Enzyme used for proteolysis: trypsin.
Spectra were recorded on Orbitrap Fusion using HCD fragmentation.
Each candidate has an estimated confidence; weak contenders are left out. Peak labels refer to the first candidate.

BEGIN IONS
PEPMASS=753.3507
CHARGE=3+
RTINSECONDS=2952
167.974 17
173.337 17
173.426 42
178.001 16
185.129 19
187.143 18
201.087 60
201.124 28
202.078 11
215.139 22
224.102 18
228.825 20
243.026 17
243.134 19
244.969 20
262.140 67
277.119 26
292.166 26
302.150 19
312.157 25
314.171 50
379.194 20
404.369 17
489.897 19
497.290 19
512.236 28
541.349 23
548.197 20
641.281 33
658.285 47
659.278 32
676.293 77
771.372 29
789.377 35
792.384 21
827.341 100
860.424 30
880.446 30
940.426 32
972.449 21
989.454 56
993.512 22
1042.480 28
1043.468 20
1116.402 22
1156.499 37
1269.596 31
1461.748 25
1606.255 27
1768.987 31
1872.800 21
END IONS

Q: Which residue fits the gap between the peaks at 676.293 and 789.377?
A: The distance between the peaks is 113.084, which fits the residue mass of leucine or isoleucine (L/I), 113.084.

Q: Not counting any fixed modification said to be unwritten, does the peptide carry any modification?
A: Nope.

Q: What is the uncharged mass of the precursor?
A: M = (m/z − 1.00728) × 3 = 2257.030 Da.

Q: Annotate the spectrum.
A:
| m/z | ion |
|---|---|
| 262.140 | y2 +KD |
| 512.236 | y4 +SY |
| 641.281 | y5 +E |
| 827.341 | y7 +GE |
| 940.426 | y8 +L |
| 1156.499 | y10 +DT |
| 1269.596 | y11 +L |
| 676.293 | b6 |
| 789.377 | b7 +I |
| 989.454 | b9 +AE |
| 658.285 | b6-18 |
| 771.372 | b7-18 |
| 185.129 | int(AI) |
| 187.143 | int(TL-28) |
| 201.087 | int(EA) |
| 215.139 | int(TL) |
| 243.134 | int(EL) |
| 277.119 | int(FE) |
| 292.166 | int(YK) |
| 314.171 | int(EAI) |

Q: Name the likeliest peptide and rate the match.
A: QAFEEAIAELDTLGEESYKD
Confidence: confident

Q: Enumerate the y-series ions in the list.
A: y2, y4, y5, y7, y8, y10 and y11.